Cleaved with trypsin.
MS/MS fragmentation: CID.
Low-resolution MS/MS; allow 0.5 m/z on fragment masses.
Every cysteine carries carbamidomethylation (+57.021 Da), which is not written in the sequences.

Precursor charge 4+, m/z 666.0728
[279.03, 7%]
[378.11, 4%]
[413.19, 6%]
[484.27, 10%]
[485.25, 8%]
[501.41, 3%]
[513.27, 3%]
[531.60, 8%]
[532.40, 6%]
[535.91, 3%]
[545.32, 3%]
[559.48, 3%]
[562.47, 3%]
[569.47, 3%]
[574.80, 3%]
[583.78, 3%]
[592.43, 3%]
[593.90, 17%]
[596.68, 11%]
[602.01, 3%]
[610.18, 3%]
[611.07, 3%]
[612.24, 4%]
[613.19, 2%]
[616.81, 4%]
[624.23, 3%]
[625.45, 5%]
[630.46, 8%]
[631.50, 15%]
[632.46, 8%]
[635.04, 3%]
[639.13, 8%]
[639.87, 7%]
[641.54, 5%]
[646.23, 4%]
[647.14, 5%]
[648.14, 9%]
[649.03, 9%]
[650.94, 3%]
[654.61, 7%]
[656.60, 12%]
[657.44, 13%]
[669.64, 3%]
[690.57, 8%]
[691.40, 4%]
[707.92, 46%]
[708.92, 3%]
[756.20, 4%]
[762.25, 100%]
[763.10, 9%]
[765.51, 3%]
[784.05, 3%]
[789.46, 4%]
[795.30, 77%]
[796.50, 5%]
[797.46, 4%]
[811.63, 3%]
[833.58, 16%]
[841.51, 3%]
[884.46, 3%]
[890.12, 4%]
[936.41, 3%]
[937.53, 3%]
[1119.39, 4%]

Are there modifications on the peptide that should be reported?
No, there is none to report.

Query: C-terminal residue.
Arginine (R)

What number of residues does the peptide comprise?
24 amino acid residues.

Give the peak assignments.
890.12 is y17^2 | 593.90 is y17^3 | 631.50 is y18^3 | 707.92 is y20^3 | 762.25 is y21^3 | 795.30 is y22^3 | 833.58 is y23^3 | 279.03 is b2 | 378.11 is b3 | 690.57 is y13^2 or b12^2

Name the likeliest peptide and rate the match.
YDVYNDLGEGRPVLGGSAEHPYPR
Match confidence: confident, 99%

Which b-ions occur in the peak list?
b2 and b3.

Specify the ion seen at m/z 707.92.
It is y20^3 at m/z 707.92: the last 20 residues (NDLGEGRPVLGGSAEHPYPR), charge 3+.

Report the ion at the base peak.
m/z: 762.25 | Ion: y21^3 | Description: the last 21 residues (YNDLGEGRPVLGGSAEHPYPR), charge 3+